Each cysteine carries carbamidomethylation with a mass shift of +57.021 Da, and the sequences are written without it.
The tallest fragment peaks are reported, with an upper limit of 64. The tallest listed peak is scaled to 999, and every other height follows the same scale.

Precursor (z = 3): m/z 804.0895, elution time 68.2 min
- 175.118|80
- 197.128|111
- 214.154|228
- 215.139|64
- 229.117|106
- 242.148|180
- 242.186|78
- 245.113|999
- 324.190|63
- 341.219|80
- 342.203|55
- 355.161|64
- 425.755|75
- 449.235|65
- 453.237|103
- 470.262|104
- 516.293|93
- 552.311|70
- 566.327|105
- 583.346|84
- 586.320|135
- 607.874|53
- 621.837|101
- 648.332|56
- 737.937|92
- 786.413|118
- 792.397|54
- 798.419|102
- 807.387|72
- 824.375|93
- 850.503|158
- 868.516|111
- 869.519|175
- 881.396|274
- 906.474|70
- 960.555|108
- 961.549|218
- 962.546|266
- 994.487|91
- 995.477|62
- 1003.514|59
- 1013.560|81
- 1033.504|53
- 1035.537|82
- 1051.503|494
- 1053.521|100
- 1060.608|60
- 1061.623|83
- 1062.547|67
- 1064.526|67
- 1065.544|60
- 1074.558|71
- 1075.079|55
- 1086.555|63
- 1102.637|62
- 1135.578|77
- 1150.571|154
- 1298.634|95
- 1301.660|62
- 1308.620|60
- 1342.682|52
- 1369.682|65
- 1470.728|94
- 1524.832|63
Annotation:
ion	m/z
y(7)+	824.375
y(8)+	881.396
y(9)+	994.487
y(10)+	1051.503
y(11)+	1150.571
b(2)+	242.148
b(3)+	341.219
b(4)+	470.262
b(5)+	583.346
b(8)+	868.516
y(10)-H2O+	1033.504
b(3)-NH3+	324.190
b(4)-NH3+	453.237
b(8)-H2O+	850.503
b(9)-H2O+	1013.560
a(2)+	214.154
precursor-NH3+++	798.419
internal-IVE	342.203
Suggested sequence: QIVEILTAYASAVGIGTTQVQPE, carrying a sodium ion in place of a proton (+21.982 Da) at an undetermined site (prob. 90%)
Protein match: MICOS complex subunit MIC60 (IMMT, Q16891)
Location: 736-758
Taxon: Homo sapiens
Observed mass: 2409.247 Da

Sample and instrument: The sample under study is from Homo sapiens. The sample: strain: HEK-293T; material: cells; genotype: Flag-CDK4 overexpression; treatment: anti-Flag immunoprecipitation; time: 48 h after transfection; extract: Flag M2-agarose pull-down, SDS-PAGE. Enzyme used for proteolysis: trypsin. Instrument: Orbitrap Fusion Lumos (fragmentation by HCD).